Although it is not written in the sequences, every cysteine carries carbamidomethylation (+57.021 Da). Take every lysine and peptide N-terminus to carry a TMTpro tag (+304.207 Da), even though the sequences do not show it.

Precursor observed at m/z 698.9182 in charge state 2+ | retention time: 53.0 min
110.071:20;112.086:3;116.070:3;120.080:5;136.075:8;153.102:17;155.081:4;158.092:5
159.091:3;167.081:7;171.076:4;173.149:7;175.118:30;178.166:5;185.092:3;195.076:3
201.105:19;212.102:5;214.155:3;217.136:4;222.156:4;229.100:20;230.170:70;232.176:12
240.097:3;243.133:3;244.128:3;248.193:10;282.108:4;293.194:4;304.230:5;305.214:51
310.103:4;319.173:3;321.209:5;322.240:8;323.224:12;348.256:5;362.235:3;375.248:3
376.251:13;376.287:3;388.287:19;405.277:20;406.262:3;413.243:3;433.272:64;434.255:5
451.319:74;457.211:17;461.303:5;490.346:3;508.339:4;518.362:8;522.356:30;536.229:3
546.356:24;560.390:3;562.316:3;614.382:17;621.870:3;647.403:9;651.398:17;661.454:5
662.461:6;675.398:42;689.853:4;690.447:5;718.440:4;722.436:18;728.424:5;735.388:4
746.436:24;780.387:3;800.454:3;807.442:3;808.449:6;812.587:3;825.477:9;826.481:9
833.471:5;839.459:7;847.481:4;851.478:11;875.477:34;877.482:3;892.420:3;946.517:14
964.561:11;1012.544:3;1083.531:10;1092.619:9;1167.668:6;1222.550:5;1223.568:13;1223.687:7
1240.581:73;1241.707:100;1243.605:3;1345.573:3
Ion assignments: y1+ at 451.319, b1+ at 433.272, tag ion at 305.214, b3+ at 675.398, b5+ at 875.477, y2+ at 522.356, b2+ at 546.356, b4+ at 746.436, a1+ at 405.277, y4+ at 722.436, y3+ at 651.398, b6+ at 946.517, y6+ at 964.561, y5+ at 851.478, a3+ at 647.403, a2+ at 518.362, y5-H2O+ at 833.471, b4-H2O+ at 728.424, a4+ at 718.440, a5+ at 847.481
Best match: QLEAEAK
Reliability: very high, 99%
Other contenders: nothing close
Modifications: only the fixed ones
Precursor mass error: -0.0 ppm
Matched intensity: 39%
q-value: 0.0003
Stretches of unproven order: none

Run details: Sample species: Mus musculus. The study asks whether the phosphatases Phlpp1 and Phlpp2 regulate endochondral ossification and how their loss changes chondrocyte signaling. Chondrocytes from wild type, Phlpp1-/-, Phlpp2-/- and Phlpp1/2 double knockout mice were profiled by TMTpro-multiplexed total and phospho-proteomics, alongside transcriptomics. Sample details: material: chondrocytes; extract: total protein (unenriched); fraction: 10. Digestion enzyme: trypsin. Instrument: Orbitrap Fusion Lumos.